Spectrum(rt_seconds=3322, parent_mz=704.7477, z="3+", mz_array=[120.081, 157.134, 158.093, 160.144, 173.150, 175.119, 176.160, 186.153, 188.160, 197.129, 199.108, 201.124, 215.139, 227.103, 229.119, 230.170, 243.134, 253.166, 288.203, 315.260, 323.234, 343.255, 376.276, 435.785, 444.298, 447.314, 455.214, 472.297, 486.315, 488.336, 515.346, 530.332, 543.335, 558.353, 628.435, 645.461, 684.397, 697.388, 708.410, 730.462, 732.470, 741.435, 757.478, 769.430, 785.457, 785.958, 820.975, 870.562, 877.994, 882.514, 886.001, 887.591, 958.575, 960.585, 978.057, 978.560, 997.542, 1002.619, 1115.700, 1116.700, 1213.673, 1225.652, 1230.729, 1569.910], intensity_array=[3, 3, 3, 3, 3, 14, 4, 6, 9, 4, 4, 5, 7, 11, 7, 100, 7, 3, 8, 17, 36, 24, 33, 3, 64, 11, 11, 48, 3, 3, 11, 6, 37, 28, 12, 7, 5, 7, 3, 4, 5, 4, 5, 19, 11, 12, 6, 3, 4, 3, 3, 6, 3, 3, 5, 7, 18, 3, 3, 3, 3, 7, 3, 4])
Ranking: no reliable match

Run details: This one is from Mus musculus. Experimental condition: strain: C57BL/6 background; material: tibialis anterior muscle; health: mixed: healthy and Duchenne muscular dystrophy models; time: 16 weeks of age; multiplexed genotypes: wild type, mdx, mdx52 (3 mice each); fraction: IEF fraction 38. Peptides were produced with trypsin as the protease. Data were collected with HCD fragmentation on Q Exactive.